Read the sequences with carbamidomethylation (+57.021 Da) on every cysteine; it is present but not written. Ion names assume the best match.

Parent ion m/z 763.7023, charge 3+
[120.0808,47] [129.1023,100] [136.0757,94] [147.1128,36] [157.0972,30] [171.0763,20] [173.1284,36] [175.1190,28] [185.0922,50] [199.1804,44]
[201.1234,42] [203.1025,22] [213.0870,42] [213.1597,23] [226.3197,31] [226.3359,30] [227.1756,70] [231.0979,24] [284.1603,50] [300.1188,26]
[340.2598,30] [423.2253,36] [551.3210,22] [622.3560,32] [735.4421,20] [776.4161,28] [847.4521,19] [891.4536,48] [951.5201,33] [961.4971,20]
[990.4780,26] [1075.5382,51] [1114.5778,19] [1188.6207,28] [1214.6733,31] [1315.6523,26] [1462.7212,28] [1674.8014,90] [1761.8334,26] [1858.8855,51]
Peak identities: 147.1128 (y1), 423.2253 (y3), 551.3210 (y4), 622.3560 (y5), 735.4421 (y6), 951.5201 (y8), 1114.5778 (y9), 1315.6523 (y11), 1462.7212 (y12), 1674.8014 (y14), 1761.8334 (y15), 1858.8855 (y16), 201.1234 (b2), 129.1023 (y1-H2O), 847.4521 (y7-NH3), 284.1603 (b3-H2O), 173.1284 (a2), 157.0972 (internal-PS-CO), 185.0922 (internal-PS), 203.1025 (internal-TE-CO), 213.0870 (internal-PD), 231.0979 (internal-TE), 300.1188 (internal-SPD), 120.0808 (F immonium), 136.0757 (Y immonium)
Likeliest peptide: LSTEPSPDFSNYSEIAKFEK
Reliability: almost certain
Modifications: none; Formula: C103H153N23O36; Calculated monoisotopic mass: 2288.0849 Da; Intensity explained: 66%; Bond coverage: 13 of 19; Taxon: Rattus norvegicus; Residues the ladder does not order: L1-S2, T3-E4, P7-D8, S10-N11, S13-E14, F18-E19

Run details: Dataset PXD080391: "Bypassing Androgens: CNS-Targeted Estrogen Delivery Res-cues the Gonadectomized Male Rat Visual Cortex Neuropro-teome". The material is from Rattus norvegicus. The sample: strain: Brown Norway; material: visual cortex; treatment: orchiectomy. Proteins were cut into peptides with trypsin. The instrument in this experiment was Orbitrap Exploris 480.